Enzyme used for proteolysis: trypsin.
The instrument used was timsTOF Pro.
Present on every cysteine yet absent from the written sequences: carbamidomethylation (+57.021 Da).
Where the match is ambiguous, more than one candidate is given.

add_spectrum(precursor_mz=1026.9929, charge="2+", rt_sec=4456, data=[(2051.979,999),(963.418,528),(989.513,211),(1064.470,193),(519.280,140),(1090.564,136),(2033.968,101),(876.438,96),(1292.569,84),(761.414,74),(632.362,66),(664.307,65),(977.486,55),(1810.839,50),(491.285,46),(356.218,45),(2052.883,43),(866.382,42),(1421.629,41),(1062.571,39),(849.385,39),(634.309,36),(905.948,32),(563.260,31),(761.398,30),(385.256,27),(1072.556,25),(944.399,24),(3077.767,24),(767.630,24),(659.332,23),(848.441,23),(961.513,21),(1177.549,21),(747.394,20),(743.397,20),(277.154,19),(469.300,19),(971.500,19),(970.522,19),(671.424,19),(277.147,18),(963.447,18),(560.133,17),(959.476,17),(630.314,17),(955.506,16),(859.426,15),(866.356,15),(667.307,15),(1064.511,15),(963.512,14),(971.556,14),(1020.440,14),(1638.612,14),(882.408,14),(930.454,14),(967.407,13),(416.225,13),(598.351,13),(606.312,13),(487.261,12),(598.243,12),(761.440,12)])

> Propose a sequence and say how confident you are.
LELYLEDLTPSDTCQQK (confidence 99%)

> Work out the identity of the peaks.
y4 = 563.260, y5 = 664.307, y7 = 866.356, y8 = 963.418, y9 = 1064.470, y10 = 1177.549, y11 = 1292.569, y12 = 1421.629, y14 2+ = 849.385, y15 = 1810.839, y15 2+ = 905.948, b3 = 356.218, b4 = 519.280, b5 = 632.362, b6 = 761.414, b7 = 876.438, b8 = 989.513, b9 = 1090.564, b6-H2O = 743.397, b8-H2O = 971.500, b9-H2O = 1072.556, a4 = 491.285, a7 = 848.441, a9 = 1062.571, LY internal = 277.154

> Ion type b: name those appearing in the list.
b3, b4, b5, b6, b7, b8 and b9.